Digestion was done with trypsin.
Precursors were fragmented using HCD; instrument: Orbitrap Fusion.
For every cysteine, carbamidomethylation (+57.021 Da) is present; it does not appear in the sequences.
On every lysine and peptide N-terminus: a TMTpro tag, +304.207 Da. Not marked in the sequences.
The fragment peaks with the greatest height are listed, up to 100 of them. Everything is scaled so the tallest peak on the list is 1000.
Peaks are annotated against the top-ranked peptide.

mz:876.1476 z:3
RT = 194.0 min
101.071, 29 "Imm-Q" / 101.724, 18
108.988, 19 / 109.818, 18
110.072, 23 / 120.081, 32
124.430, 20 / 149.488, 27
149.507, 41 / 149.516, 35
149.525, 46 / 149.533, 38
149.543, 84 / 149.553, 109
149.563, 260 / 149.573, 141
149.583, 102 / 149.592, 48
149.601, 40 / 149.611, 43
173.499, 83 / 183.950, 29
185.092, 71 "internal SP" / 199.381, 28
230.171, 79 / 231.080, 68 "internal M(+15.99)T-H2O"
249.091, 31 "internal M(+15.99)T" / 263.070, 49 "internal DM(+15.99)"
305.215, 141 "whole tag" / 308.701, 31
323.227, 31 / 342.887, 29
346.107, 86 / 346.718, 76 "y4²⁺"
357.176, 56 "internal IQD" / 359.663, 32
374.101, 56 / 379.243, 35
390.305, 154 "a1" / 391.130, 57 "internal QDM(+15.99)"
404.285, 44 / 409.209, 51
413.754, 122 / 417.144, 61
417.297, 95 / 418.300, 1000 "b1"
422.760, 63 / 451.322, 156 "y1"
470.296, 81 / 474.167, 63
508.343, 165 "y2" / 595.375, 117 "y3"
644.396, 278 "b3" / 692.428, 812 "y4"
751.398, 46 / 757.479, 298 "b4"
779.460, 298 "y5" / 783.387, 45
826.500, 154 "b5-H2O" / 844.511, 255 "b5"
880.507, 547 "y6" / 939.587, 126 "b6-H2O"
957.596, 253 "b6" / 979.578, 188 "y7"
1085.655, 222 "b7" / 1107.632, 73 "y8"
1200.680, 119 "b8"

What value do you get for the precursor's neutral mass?
A neutral mass of 2625.421 Da follows from (m/z − 1.00728) × 3.

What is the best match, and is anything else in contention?
1) IPEISIQDM(+15.99)TAQVTSPSGK - high, 99%

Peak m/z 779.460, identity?
The m/z 779.460 peak is y5, meaning the last 5 residues (SPSGK), charge 1+.

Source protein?
Filamin-A (Flna, Q8BTM8), residues 2166 to 2184.